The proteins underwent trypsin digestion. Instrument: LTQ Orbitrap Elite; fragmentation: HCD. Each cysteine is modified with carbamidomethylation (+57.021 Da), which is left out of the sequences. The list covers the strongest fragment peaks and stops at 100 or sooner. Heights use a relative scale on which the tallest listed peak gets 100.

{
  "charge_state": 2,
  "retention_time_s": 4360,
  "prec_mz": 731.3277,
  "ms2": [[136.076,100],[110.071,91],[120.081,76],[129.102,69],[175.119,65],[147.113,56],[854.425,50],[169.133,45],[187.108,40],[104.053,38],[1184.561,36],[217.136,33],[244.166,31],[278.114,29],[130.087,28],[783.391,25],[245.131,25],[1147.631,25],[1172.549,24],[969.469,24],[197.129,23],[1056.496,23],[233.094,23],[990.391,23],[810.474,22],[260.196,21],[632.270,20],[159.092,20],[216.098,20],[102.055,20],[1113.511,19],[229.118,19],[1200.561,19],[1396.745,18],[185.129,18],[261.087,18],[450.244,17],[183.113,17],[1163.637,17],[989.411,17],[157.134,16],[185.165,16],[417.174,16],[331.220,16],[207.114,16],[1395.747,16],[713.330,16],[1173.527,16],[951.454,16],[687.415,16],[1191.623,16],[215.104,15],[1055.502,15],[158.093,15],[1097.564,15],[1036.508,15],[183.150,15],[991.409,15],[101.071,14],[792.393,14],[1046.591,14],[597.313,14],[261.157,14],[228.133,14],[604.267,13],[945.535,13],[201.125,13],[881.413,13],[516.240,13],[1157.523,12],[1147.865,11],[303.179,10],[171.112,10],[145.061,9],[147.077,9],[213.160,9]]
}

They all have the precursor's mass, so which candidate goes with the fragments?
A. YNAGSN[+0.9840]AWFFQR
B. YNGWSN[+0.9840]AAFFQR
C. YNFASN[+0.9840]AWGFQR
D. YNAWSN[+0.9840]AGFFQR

A
b and y ion matches: 11 for A, 7 for B, 5 for C and 7 for D.

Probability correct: 0.99
Annotation:
imm Q: 101.071
imm F: 120.081
imm Y: 136.076
y1-NH3: 158.093
imm W: 159.092
y1: 175.119
internal-AGS: 216.098
b2-NH3: 261.087
b2: 278.114
y2: 303.179
y3: 450.244
y4: 597.313
y5: 783.391
y6: 854.425
y7: 969.469
y8: 1056.496
y9: 1113.511
y10: 1184.561